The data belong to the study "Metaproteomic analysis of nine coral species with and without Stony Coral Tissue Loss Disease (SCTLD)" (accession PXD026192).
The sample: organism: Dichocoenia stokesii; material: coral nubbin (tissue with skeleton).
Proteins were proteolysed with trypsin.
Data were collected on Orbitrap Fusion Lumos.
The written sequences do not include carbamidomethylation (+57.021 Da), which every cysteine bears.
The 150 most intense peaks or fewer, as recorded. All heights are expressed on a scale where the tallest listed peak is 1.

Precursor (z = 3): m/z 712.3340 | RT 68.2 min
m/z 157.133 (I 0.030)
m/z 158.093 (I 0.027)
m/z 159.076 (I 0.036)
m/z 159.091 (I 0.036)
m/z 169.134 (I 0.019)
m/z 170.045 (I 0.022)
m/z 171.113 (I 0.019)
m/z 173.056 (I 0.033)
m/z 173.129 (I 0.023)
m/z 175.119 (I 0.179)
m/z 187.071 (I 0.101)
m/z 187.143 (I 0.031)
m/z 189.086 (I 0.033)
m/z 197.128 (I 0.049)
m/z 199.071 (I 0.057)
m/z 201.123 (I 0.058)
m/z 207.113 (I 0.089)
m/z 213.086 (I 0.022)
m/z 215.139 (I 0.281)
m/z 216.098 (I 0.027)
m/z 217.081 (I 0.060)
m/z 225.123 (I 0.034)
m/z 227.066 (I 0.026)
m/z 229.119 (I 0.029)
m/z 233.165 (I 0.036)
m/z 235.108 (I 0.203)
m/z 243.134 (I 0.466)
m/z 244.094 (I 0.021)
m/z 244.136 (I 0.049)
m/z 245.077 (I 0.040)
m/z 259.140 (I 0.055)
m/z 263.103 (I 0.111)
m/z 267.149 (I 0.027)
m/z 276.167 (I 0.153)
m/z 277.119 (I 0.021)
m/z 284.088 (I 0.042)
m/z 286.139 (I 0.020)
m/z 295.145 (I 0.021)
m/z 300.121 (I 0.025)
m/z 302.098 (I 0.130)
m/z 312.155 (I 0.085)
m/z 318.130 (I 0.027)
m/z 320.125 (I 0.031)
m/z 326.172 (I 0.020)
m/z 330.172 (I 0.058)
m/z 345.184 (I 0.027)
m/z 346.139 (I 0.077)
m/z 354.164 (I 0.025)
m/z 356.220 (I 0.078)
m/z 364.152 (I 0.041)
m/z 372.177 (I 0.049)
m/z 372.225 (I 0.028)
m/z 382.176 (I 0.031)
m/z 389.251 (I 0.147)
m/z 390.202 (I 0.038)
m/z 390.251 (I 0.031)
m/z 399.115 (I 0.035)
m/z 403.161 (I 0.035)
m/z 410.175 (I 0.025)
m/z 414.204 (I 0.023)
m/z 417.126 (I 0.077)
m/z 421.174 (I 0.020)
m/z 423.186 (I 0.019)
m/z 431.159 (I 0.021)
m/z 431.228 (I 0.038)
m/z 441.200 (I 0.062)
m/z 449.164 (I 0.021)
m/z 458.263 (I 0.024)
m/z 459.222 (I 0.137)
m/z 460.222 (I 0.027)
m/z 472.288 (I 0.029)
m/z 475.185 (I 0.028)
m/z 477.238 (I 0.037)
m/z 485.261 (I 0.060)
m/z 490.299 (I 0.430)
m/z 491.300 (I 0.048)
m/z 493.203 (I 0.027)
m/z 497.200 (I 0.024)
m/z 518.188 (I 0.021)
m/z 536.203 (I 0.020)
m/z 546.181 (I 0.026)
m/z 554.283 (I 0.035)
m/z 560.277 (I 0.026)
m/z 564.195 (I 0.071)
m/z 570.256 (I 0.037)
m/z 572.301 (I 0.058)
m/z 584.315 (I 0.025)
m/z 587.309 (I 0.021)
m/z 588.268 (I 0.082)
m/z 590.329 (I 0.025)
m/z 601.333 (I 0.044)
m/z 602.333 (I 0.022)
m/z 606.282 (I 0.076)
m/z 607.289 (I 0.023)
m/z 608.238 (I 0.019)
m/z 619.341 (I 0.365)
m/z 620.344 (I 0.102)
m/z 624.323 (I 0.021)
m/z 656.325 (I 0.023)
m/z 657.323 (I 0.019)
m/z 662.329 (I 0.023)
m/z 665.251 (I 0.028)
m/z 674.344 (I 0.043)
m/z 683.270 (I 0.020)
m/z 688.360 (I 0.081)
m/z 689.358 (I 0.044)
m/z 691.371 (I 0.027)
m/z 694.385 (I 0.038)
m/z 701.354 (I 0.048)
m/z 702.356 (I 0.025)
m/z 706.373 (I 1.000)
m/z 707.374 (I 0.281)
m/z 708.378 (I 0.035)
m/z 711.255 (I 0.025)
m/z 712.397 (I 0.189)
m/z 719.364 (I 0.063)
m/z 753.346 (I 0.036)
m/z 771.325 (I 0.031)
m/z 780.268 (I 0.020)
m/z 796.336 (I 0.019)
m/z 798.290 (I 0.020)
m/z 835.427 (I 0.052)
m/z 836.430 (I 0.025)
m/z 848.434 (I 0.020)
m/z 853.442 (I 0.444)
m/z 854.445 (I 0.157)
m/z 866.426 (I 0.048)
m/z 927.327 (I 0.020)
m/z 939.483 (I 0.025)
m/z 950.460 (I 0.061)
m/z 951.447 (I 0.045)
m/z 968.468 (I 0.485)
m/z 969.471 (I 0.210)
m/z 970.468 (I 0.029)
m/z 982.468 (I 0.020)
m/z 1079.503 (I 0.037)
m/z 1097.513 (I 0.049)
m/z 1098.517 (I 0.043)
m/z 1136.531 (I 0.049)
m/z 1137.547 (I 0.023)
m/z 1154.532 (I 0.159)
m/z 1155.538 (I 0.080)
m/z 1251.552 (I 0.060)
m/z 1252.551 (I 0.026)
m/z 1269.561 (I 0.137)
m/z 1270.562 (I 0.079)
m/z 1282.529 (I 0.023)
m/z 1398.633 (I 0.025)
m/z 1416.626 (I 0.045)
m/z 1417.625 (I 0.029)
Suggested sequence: IEIESFFDGEDFSETLTR 0.99
Error: +2.8 ppm | Share of listed intensity explained: 77% | Bonds covered: 15 of 17 | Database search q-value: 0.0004 | Order taken from the database: I1-E2, S5-F6
Ions assigned: 175.119 (y1); 276.167 (y2); 389.251 (y3); 490.299 (y4); 619.341 (y5); 706.373 (y6); 853.442 (y7); 968.468 (y8); 1097.513 (y9); 1154.532 (y10); 1269.561 (y11); 1416.626 (y12); 243.134 (b2); 356.220 (b3); 485.261 (b4); 719.364 (b6); 866.426 (b7); 158.093 (y1-NH3); 259.140 (y2-NH3); 372.225 (y3-NH3); 472.288 (y4-H2O); 601.333 (y5-H2O); 688.360 (y6-H2O); 835.427 (y7-H2O); 950.460 (y8-H2O); 951.447 (y8-NH3); 1079.503 (y9-H2O); 1136.531 (y10-H2O); 1251.552 (y11-H2O); 225.123 (b2-H2O); 554.283 (b5-H2O); 701.354 (b6-H2O); 215.139 (a2); 691.371 (a6); 159.076 (GE-CO internal); 173.056 (DG internal); 187.071 (GE internal); 189.086 (ES-CO internal); 199.071 (ES-H2O internal); 207.113 (SF-CO internal); 217.081 (ES internal); 227.066 (ED-H2O internal); 235.108 (SF internal); 245.077 (ED internal); 263.103 (FD internal); 267.149 (FF-CO internal); 284.088 (DGE-H2O internal); 295.145 (FF internal); 300.121 (SET-H2O internal); 302.098 (DGE internal); 318.130 (SET internal); 320.125 (FDG internal); 346.139 (ESF-H2O internal); 354.164 (EIE-H2O internal); 364.152 (ESF internal); 372.177 (EIE internal); 382.176 (SFF internal); 417.126 (DGED internal); 449.164 (FDGE internal); 477.238 (IESF internal); 497.200 (SFFD internal); 244.136 (b2 M+1); 390.251 (y3 M+1); 491.300 (y4 M+1); 602.333 (y5-H2O M+1); 620.344 (y5 M+1); 689.358 (y6-H2O M+1); 702.356 (b6-H2O M+1); 707.374 (y6 M+1); 708.378 (y6 M+2); 836.430 (y7-H2O M+1); 854.445 (y7 M+1); 969.471 (y8 M+1); 970.468 (y8 M+2); 1098.517 (y9 M+1); 1155.538 (y10 M+1); 1252.551 (y11-H2O M+1); 1270.562 (y11 M+1); 1417.625 (y12 M+1)